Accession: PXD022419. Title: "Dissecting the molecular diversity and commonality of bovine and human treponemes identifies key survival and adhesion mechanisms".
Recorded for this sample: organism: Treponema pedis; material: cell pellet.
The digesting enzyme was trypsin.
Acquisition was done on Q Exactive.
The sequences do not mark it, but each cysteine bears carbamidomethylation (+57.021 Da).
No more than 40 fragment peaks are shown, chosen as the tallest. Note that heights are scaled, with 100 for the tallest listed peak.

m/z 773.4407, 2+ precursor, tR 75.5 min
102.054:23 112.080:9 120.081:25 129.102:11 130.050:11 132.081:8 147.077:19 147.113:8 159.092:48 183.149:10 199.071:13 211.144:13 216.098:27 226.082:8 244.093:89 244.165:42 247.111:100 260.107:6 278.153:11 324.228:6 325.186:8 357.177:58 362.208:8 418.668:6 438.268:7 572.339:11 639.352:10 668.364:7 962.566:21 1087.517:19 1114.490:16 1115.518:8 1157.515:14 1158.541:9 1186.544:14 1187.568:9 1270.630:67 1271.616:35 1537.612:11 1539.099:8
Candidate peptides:
1. NEILNPLITFIMK (0.99)
Elemental formula: C72H120N16O19S
Calculated mass: 1544.8636 Da
Precursor error: +2.1 ppm
Matched intensity: 38%
Backbone bonds with an ion: 6 of 12
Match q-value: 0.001
Precursor neutral mass: 1544.867 Da
What each peak is:
102.054 23 E immonium
112.080 9 ?
120.081 25 F immonium
129.102 11 y1-H2O
130.050 11 ?
132.081 8 ?
147.077 19 ?
147.113 8 y1
159.092 48 ?
183.149 10 ?
199.071 13 ?
211.144 13 ?
216.098 27 a2
226.082 8 b2-H2O
244.093 89 b2
244.165 42 ?
247.111 100 ?
260.107 6 ?
278.153 11 y2
324.228 6 int. PLI
325.186 8 int. LNP
357.177 58 b3
362.208 8 int. ITF
418.668 6 ?
438.268 7 int. ILNP
572.339 11 ?
639.352 10 y5
668.364 7 ?
962.566 21 y8
1087.517 19 ?
1114.490 16 ?
1115.518 8 ?
1157.515 14 ?
1158.541 9 ?
1186.544 14 ?
1187.568 9 ?
1270.630 67 ?
1271.616 35 ?
1537.612 11 ?
1539.099 8 ?